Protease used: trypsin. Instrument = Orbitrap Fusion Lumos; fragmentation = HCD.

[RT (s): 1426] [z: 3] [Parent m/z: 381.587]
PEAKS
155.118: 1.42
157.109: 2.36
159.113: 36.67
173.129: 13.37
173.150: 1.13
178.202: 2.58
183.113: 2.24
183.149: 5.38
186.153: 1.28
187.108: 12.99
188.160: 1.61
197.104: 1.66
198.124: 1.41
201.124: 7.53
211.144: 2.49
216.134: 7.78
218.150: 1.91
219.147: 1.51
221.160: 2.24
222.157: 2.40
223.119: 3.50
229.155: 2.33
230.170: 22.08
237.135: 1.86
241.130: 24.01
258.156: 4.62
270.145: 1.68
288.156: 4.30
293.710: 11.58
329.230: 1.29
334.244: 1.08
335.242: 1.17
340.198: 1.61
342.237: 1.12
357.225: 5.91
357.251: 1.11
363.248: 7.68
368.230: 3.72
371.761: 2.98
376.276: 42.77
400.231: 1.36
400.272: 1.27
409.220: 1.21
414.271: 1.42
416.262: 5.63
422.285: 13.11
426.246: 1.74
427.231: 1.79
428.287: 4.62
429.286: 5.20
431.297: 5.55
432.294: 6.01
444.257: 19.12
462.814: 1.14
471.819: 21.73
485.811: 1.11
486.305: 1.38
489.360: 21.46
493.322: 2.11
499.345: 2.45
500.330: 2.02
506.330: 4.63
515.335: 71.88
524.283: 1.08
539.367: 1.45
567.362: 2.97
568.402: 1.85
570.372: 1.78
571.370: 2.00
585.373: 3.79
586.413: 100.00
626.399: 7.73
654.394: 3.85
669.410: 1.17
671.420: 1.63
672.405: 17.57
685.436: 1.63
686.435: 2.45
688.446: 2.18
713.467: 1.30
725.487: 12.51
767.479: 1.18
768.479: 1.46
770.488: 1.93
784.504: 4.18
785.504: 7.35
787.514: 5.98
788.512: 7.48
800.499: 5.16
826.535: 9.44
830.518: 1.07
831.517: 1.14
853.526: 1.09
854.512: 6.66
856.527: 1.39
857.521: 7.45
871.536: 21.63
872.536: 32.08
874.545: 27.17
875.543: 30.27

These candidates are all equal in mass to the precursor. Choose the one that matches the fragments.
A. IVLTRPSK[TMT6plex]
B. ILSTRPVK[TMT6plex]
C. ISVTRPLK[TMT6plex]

Choose C, ISVTRPLK[TMT6plex]. In terms of matched b and y ions, the counts are 3 for A, 3 for B and 11 for C.

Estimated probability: 0.99
Fragment assignments:
586.413 y3
515.335 y7(2+)
376.276 y1
159.113 int. SV-CO
230.170 intact tag
471.819 y6(2+)
489.360 y2
444.257 int. SVTR
173.129 a2
422.285 y5(2+)
187.108 int. SV
725.487 y4-NH3
293.710 y3(2+)
826.535 y5-NH3
626.399 a6
363.248 y4-NH3(2+)
201.124 b2
357.225 int. VTR
183.149 int. PL-CO
506.330 y7-H2O(2+)
258.156 int. TR
288.156 int. SVT
654.394 b6
371.761 y4(2+)
211.144 int. PL
183.113 b2-H2O
568.402 y3-H2O
270.145 int. SVT-H2O
767.479 b7
462.814 y6-H2O(2+)